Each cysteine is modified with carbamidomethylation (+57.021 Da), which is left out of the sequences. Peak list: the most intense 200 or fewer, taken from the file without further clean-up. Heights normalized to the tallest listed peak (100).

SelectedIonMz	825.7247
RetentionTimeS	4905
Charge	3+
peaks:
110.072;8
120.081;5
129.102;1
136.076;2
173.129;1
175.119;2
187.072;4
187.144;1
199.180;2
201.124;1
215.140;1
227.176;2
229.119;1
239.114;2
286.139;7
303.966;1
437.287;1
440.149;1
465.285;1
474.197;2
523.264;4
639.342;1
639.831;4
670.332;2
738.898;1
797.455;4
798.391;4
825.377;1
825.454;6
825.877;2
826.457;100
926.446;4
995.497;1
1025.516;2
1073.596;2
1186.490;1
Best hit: DAVFDGSSCISPTIVQQFGYQR
Posterior probability: 0.90
Alternatives: nothing close
Monoisotopic mass: 2474.1536 Da; Cleavages seen: 8 of 21; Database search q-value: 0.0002; Protein match: RAF proto-oncogene serine/threonine-protein kinase (Raf1, Q99N57); Order not fixed by the main ion series: D1-A2, F4-I14, G19-Q21
Marked peaks:
286.14	b3+
120.08	imm F
926.45	y7+
187.07	b2+
798.39	y6+
523.26	y4+
1025.52	y8+
136.08	imm Y
175.12	y1+
670.33	y5+
187.14	internal TI-CO
215.14	internal TI
173.13	internal IS-CO
201.12	internal IS

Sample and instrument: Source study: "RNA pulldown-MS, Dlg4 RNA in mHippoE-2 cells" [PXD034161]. Species: Mus musculus. Sample conditions: strain: mHippoE-2; material: hippocampal cell line lysate; extract: RNA pulldown, streptavidin-agarose, biotin elution. Proteins were proteolysed with trypsin. The mass spectrometer used for acquisition was Q Exactive HF.